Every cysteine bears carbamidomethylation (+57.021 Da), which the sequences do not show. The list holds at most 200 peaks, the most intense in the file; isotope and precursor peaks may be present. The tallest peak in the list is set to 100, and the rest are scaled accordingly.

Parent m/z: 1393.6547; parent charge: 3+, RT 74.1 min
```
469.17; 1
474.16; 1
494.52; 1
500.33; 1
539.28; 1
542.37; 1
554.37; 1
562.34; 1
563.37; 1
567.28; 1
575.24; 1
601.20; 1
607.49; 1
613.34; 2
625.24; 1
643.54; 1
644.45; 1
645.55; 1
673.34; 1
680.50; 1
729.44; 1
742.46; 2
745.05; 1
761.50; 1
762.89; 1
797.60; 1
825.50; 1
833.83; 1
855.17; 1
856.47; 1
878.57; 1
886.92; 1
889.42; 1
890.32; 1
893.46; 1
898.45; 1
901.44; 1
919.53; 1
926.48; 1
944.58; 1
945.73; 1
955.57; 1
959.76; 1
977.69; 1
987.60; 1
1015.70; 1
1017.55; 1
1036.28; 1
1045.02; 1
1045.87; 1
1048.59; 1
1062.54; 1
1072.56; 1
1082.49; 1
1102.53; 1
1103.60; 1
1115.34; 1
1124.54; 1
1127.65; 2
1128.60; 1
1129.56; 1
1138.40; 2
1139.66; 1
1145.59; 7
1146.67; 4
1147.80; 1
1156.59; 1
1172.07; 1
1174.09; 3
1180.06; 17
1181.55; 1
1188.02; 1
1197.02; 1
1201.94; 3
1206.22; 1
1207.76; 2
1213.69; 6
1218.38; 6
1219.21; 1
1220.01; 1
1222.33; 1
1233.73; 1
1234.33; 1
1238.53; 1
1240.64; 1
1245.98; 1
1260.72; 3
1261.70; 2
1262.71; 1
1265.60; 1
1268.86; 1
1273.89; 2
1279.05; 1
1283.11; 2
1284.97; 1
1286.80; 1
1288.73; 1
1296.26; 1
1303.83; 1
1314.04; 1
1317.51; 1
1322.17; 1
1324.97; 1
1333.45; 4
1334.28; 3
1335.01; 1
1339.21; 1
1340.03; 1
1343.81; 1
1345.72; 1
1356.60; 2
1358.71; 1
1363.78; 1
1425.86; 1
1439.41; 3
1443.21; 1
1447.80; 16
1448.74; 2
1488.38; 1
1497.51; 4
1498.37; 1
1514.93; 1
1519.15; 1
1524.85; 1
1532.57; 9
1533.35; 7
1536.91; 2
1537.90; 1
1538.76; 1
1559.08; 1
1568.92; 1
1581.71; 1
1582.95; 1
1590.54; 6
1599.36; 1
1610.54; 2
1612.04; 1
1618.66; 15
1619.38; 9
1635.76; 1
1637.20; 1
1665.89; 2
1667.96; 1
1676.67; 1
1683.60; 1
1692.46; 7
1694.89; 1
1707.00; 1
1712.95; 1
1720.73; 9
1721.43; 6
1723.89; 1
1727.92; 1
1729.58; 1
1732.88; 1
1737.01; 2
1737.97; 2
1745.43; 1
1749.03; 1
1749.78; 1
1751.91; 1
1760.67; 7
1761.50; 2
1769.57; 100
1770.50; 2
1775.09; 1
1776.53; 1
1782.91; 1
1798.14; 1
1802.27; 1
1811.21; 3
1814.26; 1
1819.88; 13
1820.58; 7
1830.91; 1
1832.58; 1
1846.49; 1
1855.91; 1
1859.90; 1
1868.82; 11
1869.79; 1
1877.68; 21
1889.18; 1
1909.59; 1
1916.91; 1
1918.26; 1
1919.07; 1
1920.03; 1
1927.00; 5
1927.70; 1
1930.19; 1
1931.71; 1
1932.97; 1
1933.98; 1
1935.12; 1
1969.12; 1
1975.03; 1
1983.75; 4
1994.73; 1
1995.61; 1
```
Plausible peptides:
#1 LTIVDTPGFGDAVNNTECWRPVAEYIDQQFEQYFR | near certain
Mass error: -1.4 ppm
Explained intensity: 17%
Protein: Septin-4 (Septin4, A0A096MJN4)
Location: 185-219
Peak annotations:
1618.66 y26²⁺
1868.82 y31-NH3²⁺
1532.57 y24²⁺
1720.73 y28²⁺
1145.59 y8
1218.38 y18²⁺
1146.67 y8 iso1
1333.45 y20²⁺
1260.72 y9
1138.40 y17²⁺
1261.70 y9 iso1
613.34 y4

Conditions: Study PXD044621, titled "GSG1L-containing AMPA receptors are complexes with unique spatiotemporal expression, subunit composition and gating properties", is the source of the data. The origin of the sample is Rattus norvegicus. Experimental condition: material: brain membranes; extract: affinity purified protein complexes, in-gel tryptic digest. Proteolytic enzyme: trypsin. Acquisition instrument: LTQ Orbitrap Elite. Fragments were measured at unit resolution, so match them within 0.5 m/z.